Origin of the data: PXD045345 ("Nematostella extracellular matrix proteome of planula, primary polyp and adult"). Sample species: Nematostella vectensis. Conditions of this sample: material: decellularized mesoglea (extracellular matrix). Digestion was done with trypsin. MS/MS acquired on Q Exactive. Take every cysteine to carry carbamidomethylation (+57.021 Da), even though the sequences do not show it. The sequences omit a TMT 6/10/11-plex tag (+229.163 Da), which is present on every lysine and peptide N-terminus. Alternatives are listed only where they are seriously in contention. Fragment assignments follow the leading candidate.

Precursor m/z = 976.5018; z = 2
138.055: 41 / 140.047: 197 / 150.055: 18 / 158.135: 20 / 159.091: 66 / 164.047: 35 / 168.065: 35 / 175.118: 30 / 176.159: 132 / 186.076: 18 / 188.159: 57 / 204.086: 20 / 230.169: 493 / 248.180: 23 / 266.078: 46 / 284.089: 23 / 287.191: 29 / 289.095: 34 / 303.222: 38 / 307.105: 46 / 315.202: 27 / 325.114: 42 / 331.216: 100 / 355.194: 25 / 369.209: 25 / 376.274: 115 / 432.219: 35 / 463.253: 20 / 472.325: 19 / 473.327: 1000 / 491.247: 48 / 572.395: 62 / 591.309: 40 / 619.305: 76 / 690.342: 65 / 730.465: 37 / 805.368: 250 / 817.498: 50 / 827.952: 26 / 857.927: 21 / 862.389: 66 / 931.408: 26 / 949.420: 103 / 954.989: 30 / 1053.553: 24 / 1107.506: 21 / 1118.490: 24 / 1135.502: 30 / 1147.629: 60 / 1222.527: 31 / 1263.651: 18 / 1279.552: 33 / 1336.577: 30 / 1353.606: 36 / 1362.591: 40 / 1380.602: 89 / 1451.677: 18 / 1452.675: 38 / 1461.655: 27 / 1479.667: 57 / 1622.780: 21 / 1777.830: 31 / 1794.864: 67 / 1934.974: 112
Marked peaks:
376.274	y1
473.327	y2
572.395	y3
730.465	y5
817.498	y6
1147.629	y9
331.216	b1
491.247	b2
619.305	b3
690.342	b4
805.368	b5
862.389	b6
949.420	b7
1135.502	b8
1222.527	b9
1279.552	b10
1380.602	b11
1479.667	b12
931.408	b7-18
1362.591	b11-18
1461.655	b12-18
303.222	a1
463.253	a2
591.309	a3
1107.506	a8
1451.677	a12
289.095	int CQ
355.194	int GTVP
159.091	imm(W)
230.169	tag ion
Ranking:
1. TCQADGSWSGTVPK (confidence 0.99)
Modifications: only the fixed ones
Bond coverage: 13 of 13
Order not shown by the fragments: none